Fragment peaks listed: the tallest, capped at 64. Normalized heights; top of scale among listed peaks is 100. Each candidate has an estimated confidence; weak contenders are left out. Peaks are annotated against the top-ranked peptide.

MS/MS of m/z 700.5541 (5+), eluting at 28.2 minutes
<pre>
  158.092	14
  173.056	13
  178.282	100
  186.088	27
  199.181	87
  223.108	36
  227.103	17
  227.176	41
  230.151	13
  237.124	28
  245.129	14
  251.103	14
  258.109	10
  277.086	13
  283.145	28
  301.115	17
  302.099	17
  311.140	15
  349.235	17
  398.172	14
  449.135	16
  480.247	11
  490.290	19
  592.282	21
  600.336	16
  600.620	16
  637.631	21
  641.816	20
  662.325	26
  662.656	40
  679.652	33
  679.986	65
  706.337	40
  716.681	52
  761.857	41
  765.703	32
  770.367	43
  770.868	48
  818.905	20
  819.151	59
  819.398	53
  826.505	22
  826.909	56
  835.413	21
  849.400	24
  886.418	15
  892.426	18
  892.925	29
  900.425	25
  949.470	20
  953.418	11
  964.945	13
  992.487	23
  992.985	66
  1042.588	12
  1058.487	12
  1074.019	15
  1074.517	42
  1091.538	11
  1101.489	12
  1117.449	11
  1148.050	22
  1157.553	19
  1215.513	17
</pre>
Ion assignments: 199.181 [a2] | 992.985 [y17^2+] | 716.681 [y18^3+] | 1074.517 [y18^2+] | 227.176 [b2] | 662.656 [y17^3+ isotope] | 765.703 [y19^3+] | 892.925 [y15^2+] | 662.325 [y17^3+] | 826.505 [b7] | 1148.050 [y19^2+] | 835.413 [y14^2+] | 949.470 [y16^2+] | 398.172 [internal SYF] | 1091.538 [y27^3+]
Matches: {"LITKEQIQSYFYSLDQNHSIPNRM(ox)EQTAK": "90%"}
Precursor error: +2.6 ppm
Explained intensity: 30%
Bonds covered: 8 of 28

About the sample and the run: Sample conditions: organism: Bacillus subtilis; material: purified RNA polymerase complex; genotype: RNAP from helD and rpoE (delta) deletion strain; treatment: delta and HelD added; extract: SEC-enriched crosslinked peptides; fraction: SEC fraction 5. Digestion: trypsin. These spectra were measured on Orbitrap Fusion Lumos.